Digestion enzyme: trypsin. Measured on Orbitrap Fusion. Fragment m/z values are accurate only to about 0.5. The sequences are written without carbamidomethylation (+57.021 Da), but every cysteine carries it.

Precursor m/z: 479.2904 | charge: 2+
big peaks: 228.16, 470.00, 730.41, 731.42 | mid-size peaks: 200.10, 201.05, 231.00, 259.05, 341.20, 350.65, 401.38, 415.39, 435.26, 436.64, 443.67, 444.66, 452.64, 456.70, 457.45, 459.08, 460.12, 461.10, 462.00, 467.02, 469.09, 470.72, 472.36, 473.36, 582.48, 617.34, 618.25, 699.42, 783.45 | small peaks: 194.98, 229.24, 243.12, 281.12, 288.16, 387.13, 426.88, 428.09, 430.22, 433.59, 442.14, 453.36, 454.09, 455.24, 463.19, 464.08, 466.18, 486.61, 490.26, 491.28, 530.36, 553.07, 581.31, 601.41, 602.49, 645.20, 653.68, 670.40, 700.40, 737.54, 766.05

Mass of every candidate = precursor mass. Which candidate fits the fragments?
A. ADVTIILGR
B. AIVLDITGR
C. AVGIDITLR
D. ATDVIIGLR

The answer is C.

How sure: 90%
Marked peaks: y2 (288.16); y5 (617.34); y6 (730.41); y8++ (443.67); b3 (228.16); b4 (341.20); b7 (670.40); b8 (783.45); a3 (200.10); prec-H2O++ (470.00); y5 isotope (618.25); y6 isotope (731.42)